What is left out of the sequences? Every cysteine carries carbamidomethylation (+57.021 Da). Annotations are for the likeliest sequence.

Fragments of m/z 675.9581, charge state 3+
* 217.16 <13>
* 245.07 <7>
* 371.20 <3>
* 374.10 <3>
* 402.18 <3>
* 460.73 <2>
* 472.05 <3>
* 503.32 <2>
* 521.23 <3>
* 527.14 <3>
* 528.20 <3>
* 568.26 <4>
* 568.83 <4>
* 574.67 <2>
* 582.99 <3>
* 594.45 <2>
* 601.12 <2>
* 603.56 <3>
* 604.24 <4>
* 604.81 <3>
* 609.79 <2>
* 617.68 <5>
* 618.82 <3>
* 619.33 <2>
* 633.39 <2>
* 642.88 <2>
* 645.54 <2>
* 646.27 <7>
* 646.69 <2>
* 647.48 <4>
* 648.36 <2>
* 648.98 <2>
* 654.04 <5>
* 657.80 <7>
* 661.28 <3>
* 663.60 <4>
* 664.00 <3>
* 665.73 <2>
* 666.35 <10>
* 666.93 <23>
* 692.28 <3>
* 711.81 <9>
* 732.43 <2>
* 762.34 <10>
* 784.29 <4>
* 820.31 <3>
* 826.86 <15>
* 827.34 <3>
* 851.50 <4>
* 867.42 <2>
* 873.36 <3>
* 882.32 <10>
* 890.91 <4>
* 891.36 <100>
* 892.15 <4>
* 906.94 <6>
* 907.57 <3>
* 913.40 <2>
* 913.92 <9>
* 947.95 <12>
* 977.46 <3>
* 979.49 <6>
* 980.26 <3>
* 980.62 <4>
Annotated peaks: 977.46 -> y8, 711.81 -> y12 2+, 762.34 -> y13 2+ +T, 826.86 -> y14 2+ +E, 891.36 -> y15 2+ +E, 947.95 -> y16 2+ +I, 245.07 -> b2 +MI, 374.10 -> b3 +E, 503.32 -> b4 +E, 604.24 -> b5 +T, 882.32 -> y15-H2O 2+, 217.16 -> a2
Interpretation: MIEETMAQDVYDMHGQK - 90%
Elemental formula: C84H132N22O30S3; Monoisotopic mass: 2024.8642 Da; Intensity explained: 48%; Bond coverage: 6 of 16; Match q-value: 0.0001; Species: Prymnesium parvum; Order not fixed by the main ion series: M6-D9, V10-K17

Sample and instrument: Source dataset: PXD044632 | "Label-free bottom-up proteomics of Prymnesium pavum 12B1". Material from Prymnesium parvum was analysed. Proteolysis was carried out with trypsin. Data were collected with CID fragmentation on Orbitrap Fusion. Fragment tolerance: 0.5 m/z.